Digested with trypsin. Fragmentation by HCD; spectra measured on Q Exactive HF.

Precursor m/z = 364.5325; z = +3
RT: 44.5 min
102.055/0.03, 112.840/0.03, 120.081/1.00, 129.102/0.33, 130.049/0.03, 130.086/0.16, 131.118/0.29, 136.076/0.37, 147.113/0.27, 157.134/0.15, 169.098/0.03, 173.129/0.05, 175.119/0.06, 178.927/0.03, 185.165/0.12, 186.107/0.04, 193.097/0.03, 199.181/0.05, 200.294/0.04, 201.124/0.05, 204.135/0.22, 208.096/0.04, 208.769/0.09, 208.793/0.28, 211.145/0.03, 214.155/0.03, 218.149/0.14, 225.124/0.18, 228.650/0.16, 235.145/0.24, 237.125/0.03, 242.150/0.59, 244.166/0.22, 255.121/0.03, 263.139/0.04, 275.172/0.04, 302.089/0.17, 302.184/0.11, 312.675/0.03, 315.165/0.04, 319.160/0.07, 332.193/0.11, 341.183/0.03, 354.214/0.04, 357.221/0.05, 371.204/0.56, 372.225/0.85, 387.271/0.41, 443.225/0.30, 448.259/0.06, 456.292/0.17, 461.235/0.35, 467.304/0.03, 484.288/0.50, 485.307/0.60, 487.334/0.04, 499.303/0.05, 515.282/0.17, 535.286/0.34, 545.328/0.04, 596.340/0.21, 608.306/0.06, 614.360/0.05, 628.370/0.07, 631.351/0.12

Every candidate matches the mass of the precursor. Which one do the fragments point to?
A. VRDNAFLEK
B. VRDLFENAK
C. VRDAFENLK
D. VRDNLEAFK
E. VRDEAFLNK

It's B: VRDLFENAK. Totals of matched b and y ions: 3 for A, 9 for B, 3 for C, 3 for D and 3 for E.

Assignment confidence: 0.99
Interpreted peaks:
102.055 imm. E
120.081 b2-17^2+
129.102 y1-18
130.086 y1-17
147.113 y1
186.107 b3^2+
201.124 y2-17
218.149 y2
315.165 y3-17
332.193 y3
371.204 b3
443.225 y4-18
456.292 a4
461.235 y4
484.288 b4
608.306 y5
631.351 b5